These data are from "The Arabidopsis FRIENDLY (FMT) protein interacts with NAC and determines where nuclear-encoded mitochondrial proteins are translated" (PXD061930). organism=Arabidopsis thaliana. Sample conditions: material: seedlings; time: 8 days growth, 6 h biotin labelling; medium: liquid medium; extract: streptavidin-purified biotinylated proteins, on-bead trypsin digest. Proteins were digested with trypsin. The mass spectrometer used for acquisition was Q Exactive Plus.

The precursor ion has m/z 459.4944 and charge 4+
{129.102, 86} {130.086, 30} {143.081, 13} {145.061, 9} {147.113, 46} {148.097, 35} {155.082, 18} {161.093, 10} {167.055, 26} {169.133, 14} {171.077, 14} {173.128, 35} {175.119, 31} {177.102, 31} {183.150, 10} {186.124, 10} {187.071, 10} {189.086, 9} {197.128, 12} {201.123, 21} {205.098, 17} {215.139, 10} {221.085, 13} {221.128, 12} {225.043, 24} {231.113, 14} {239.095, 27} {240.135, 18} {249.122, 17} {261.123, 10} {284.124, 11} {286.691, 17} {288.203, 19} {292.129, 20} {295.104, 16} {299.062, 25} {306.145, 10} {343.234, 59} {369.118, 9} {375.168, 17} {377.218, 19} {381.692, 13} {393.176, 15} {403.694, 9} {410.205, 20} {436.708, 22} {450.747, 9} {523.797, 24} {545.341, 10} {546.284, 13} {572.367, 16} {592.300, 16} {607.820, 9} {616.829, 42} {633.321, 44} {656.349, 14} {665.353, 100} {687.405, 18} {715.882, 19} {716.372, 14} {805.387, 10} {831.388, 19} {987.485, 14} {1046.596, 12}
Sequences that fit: {"LSGFTPGESSGKDTKPVK": "almost certain"}
PTMs: none
Formula: C80H131N21O28
Mass error: +0.7 ppm
Intensity explained: 45%
Peak labels:
147.11 → y1
343.23 → y3
286.69 → y5++
687.41 → y6
523.80 → y10++
616.83 → y12++
665.35 → y13++
715.88 → y14++
201.12 → b2
129.10 → y1-H2O
130.09 → y1-NH3
607.82 → y12-H2O++
656.35 → y13-H2O++
240.14 → b3-H2O
173.13 → a2
284.12 → int. PGE
292.13 → int. SGF
306.15 → int. GFT
393.18 → int. SGFT